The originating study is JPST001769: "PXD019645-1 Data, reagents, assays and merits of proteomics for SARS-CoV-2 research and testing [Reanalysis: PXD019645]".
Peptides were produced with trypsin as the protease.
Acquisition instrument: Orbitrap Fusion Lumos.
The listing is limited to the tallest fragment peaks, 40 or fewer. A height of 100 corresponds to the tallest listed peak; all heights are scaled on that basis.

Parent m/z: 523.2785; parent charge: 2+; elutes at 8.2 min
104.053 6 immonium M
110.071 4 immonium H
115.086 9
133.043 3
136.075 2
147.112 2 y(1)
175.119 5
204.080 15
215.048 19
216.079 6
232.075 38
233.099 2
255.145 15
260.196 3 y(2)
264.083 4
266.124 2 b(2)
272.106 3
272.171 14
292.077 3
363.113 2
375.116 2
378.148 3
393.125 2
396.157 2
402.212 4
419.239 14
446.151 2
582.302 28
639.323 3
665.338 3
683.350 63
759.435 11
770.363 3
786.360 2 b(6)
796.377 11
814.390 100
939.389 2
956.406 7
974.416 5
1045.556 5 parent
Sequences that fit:
1) HQFLMELK, 90%
Modifications: none
Chemical formula: C48H76N12O12S
Matched intensity: 5%
Bonds covered: 3 of 7